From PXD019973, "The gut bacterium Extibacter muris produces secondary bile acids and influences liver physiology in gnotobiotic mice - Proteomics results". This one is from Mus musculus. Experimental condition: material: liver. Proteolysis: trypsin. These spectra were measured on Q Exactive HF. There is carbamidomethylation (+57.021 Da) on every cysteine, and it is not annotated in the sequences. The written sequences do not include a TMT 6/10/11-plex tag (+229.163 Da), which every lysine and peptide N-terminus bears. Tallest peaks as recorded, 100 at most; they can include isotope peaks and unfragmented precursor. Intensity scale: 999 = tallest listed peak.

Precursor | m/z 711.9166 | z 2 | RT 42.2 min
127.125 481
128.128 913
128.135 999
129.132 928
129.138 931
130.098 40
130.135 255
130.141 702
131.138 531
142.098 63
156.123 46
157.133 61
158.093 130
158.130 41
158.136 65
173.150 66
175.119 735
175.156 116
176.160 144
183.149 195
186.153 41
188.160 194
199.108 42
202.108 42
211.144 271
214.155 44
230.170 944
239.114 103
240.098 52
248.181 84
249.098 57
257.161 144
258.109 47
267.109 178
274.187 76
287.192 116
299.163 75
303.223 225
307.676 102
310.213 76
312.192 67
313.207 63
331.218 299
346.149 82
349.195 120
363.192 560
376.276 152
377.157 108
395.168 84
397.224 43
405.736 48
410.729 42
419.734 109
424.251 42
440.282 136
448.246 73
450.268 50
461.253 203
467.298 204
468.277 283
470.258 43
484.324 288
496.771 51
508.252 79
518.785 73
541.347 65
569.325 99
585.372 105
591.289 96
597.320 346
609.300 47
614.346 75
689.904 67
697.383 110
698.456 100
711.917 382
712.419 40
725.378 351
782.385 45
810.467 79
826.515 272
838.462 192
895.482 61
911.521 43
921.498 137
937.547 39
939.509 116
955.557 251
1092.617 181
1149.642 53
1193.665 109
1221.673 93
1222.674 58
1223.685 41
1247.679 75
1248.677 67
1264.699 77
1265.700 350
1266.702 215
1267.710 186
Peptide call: THEQLTPLVR
Match confidence: 99%
PTMs: only the fixed ones; Chemical formula: C60[13C]4H108N17[15N]O18; Intensity explained: 76%; Backbone bonds with an ion: 9 of 9; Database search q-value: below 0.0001; Protein match: Apolipoprotein A-II (Apoa2, P09813); Position in protein: 68-77; Species: Mus musculus; Measured neutral mass: 1421.819 Da; Order not shown by the fragments: none
Fragment matches: 127.125 is reporter | 128.128 is reporter | 128.135 is reporter | 129.132 is reporter | 129.138 is reporter | 130.135 is reporter | 130.141 is reporter | 131.138 is reporter | 158.093 is y1-NH3 | 175.119 is y1 | 183.149 is int PL-CO | 199.108 is int TP | 211.144 is int PL | 230.170 is tag ion | 239.114 is int HE-CO | 240.098 is int EQ-H2O | 249.098 is int HE-H2O | 257.161 is y2-NH3 | 258.109 is int EQ | 267.109 is int HE | 274.187 is y2 | 303.223 is a1 | 310.213 is int PLV | 312.192 is int LTP | 331.218 is b1 | 377.157 is int HEQ-H2O | 395.168 is int HEQ | 410.729 is b5-H2O²⁺ | 419.734 is b5²⁺ | 440.282 is a2 | 450.268 is b2-H2O | 461.253 is b6-H2O²⁺ | 467.298 is y4-NH3 | 468.277 is b2 | 470.258 is b6²⁺ | 484.324 is y4 | 508.252 is int HEQL | 518.785 is b7²⁺ | 569.325 is a3 | 585.372 is y5 | 597.320 is b3 | 697.383 is a4 | 698.456 is y6 | 711.917 is precursor²⁺ | 712.419 is precursor²⁺ iso1 | 725.378 is b4 | 810.467 is a5 | 826.515 is y7 | 838.462 is b5 | 921.498 is b6-H2O | 937.547 is y8-H2O | 939.509 is b6 | 955.557 is y8 | 1092.617 is y9 | 1149.642 is b8